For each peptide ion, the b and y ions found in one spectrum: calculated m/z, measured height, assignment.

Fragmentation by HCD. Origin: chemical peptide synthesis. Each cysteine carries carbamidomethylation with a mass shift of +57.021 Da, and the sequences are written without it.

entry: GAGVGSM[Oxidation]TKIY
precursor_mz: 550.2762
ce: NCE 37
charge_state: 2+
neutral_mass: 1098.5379
(129.066 52) "b2"
(182.081 56) "y1"
(186.087 100) "b3"
(285.156 12) "b4"
(295.165 18) "y2"
(336.175 2) "y5(2+)"
(342.177 2) "b5"
(379.691 2) "y6(2+)"
(408.202 1) "y7(2+)"
(423.260 23) "y3"
(429.209 1) "b6"
(457.736 1) "y8(2+)"
(524.308 15) "y4"
(576.245 1) "b7"
(671.343 7) "y5"
(758.375 6) "y6"
(805.387 4) "b9"
(815.397 29) "y7"
(914.465 1) "y8"
(918.471 2) "b10"
(971.487 3) "y9"

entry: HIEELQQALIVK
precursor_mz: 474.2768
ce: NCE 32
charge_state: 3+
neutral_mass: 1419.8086
(147.113 19) "y1"
(246.181 30) "y2"
(251.150 40) "b2"
(359.265 18) "y3"
(375.693 3) "b6(2+)"
(380.193 17) "b3"
(439.722 4) "b7(2+)"
(472.349 17) "y4"
(509.235 100) "b4"
(543.386 31) "y5"
(622.320 43) "b5"
(671.445 29) "y6"
(750.378 15) "b6"
(799.504 4) "y7"

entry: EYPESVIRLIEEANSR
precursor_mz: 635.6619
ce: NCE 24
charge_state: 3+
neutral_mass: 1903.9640
(175.119 1) "y1"
(262.151 1) "y2"
(293.113 12) "b2"
(353.162 1) "y6(2+)"
(376.194 2) "y3"
(447.231 4) "y4"
(487.751 1) "b8(2+)"
(544.293 9) "b9(2+)"
(544.296 9) "y9(2+)"
(576.274 7) "y5"
(600.835 16) "b10(2+)"
(600.838 16) "y10(2+)"
(650.373 7) "y11(2+)"
(665.356 1) "b11(2+)"
(693.889 24) "y12(2+)"
(705.309 18) "b6"
(705.316 18) "y6"
(758.410 16) "y13(2+)"
(806.936 100) "y14(2+)"
(822.417 1) "b14(2+)"
(865.933 3) "b15(2+)"
(931.484 1) "y8"

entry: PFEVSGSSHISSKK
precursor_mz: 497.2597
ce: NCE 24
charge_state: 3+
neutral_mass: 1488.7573
(147.113 15) "y1"
(245.128 29) "b2"
(350.211 2) "y6(2+)"
(374.171 17) "b3"
(393.727 1) "y7(2+)"
(437.243 1) "y8(2+)"
(449.272 12) "y4"
(464.712 11) "b9(2+)"
(465.754 8) "y9(2+)"
(473.239 8) "b4"
(509.270 34) "y10(2+)"
(521.254 6) "b10(2+)"
(558.804 36) "y11(2+)"
(560.271 2) "b5"
(562.356 9) "y5"
(608.286 2) "b12(2+)"
(623.325 100) "y12(2+)"
(672.333 17) "b13(2+)"
(696.859 69) "y13(2+)"
(699.415 2) "y6"
(930.500 2) "y9"
(1017.532 6) "y10"

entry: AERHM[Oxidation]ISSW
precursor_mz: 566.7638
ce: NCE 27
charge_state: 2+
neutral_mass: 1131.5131
(201.087 4) "b2"
(205.097 100) "y1"
(247.627 3) "b4(2+)"
(292.129 98) "y2"
(321.145 46) "b5(2+)"
(357.188 16) "b3"
(377.687 55) "b6(2+)"
(379.161 27) "y3"
(421.203 89) "b7(2+)"
(464.719 69) "b8(2+)"
(466.724 16) "y7(2+)"
(492.245 6) "y4"
(494.247 35) "b4"
(531.245 4) "y8(2+)"
(639.281 6) "y5"
(641.282 44) "b5"
(754.366 65) "b6"
(776.340 5) "y6"
(841.398 47) "b7"
(928.431 32) "b8"
(932.441 5) "y7"

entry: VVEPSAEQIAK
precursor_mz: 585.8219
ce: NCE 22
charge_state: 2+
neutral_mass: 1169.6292
(147.113 13) "y1"
(199.144 74) "b2"
(218.150 8) "y2"
(328.187 57) "b3"
(331.234 3) "y3"
(373.706 7) "y7(2+)"
(422.232 45) "y8(2+)"
(486.753 38) "y9(2+)"
(536.288 5) "y10(2+)"
(588.335 8) "y5"
(746.404 5) "y7"
(843.457 100) "y8"
(972.500 44) "y9"

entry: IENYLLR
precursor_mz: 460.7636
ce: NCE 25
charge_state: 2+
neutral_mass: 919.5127
(175.119 5) "y1"
(243.134 36) "b2"
(282.679 1) "y4(2+)"
(288.203 7) "y2"
(339.700 1) "y5(2+)"
(357.177 6) "b3"
(401.287 11) "y3"
(404.222 1) "y6(2+)"
(520.240 2) "b4"
(564.350 14) "y4"
(633.324 1) "b5"
(678.393 100) "y5"
(746.408 1) "b6"
(807.436 49) "y6"